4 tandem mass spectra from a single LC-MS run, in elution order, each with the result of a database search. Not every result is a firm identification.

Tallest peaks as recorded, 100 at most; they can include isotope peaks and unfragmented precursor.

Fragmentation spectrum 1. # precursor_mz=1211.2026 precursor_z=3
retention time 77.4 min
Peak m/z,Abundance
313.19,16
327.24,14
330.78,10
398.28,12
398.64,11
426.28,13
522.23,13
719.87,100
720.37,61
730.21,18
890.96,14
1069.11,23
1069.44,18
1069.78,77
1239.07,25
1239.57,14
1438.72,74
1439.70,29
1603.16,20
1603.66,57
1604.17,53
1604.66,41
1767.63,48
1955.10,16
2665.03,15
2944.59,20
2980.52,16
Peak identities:
313.19,AGLA internal
398.28,a5
426.28,b5
719.87,y14(2+)
720.37,y14(2+)+i
1438.72,y14
1603.16,y30(2+)
1603.66,y30(2+)+i
1604.17,y30(2+)+2i
1604.66,y30(2+)+3i
Call: LAGLAPGDDDDDPDEEPEPEDPRAPSSQSAPSPEK as its M+1 isotope
Confidence: 60%

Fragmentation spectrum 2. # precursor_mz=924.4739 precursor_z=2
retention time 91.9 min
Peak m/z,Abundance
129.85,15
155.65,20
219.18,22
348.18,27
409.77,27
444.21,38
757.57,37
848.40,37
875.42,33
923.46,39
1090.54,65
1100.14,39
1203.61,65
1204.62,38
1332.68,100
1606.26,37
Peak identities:
444.21,NSLE internal
848.40,y7
1090.54,y9
1203.61,y10
1204.62,y10+i
1332.68,y11
Call: TVNSLEIELQAQQSMR as its M+1 isotope
Confidence: 90%
Theoretical neutral mass: 1845.9255 Da

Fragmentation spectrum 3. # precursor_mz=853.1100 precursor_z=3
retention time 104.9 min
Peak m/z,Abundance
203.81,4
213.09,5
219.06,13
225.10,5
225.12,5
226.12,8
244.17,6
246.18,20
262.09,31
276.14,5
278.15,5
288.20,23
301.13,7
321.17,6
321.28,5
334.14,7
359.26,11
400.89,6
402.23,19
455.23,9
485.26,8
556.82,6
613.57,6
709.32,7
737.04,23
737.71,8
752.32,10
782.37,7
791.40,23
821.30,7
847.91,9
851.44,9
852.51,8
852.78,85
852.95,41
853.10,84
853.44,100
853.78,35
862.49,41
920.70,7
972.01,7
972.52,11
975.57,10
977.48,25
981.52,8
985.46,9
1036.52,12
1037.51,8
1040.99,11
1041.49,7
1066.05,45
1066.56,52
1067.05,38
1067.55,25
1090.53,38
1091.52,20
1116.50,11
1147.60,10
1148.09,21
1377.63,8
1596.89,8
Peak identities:
246.18,y2
359.26,y3
485.26,b4
556.82,y10(2+)
737.04,y19(3+)
782.37,b13-H2O(2+)
791.40,y20(3+)
847.91,b14(2+)
862.49,y8
972.01,y17(2+)
975.57,y9
985.46,b8
1036.52,y18(2+)
1040.99,b18-H2O(2+)
1041.49,b18-H2O(2+)+i
1090.53,b19-H2O(2+)
1116.50,b9
Call: ALYHEEIEMLQSHISETSVIVK as its M+1 isotope
Confidence: 90%
Theoretical neutral mass: 2555.2941 Da
Source protein: Keratin, type II cuticular Hb4 (Krt84, Q99M73)
Protein positions: 308-329

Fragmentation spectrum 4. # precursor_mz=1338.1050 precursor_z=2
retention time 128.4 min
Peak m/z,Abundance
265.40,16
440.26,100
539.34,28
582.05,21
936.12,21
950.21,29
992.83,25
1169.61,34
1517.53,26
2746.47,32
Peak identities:
440.26,y4
539.34,y5
1169.61,y10
Call: EEETDENETEWLMEEIQVPAPR as its M+1 isotope
Confidence: 60%

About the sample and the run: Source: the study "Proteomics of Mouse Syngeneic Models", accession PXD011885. organism=Mus musculus. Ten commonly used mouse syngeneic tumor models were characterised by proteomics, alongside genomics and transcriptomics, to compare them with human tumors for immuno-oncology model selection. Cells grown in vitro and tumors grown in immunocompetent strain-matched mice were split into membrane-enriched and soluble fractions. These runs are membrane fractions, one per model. Experimental condition: strain: MC38; tumor type: colorectal cancer; extract: membrane-enriched fraction. Digestion of the proteins employed trypsin. The fragmentation method was HCD, and the measurements were made on Q Exactive.